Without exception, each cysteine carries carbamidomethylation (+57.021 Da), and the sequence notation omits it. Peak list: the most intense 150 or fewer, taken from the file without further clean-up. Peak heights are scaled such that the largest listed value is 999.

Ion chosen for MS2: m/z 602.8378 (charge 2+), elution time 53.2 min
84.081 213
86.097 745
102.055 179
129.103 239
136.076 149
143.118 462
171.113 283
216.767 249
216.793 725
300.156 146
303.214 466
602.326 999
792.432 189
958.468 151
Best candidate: GLELFINDKR, good, 90%
Modifications: none | Monoisotopic mass: 1203.6612 Da | Share of listed intensity explained: 52% | Bond coverage: 4 of 9 | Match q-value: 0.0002 | From protein: TcaA 4th domain-containing protein (IGS65_005415, A0AAX1JZY9) | Position in protein: 268-277 | Observed mass: 1203.661 Da | Residues the ladder does not order: G1-L2, F5-D8, K9-R10
Explained peaks: 86.10 -> imm(L/I) | 303.21 -> y2 | 143.12 -> a2 | 171.11 -> b2 | 84.08 -> imm(K-NH3) | 792.43 -> y6 | 102.06 -> imm(E) | 300.16 -> b3

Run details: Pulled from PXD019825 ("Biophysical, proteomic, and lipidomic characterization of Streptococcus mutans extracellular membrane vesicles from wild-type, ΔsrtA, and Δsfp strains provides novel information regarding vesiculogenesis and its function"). Species: Streptococcus mutans serotype C. Sample conditions: material: cytoplasmic membrane; medium: Terleckyj defined medium; genotype: sfp deletion. The proteins were cleaved with trypsin. Mass spectrometer: Q Exactive HF.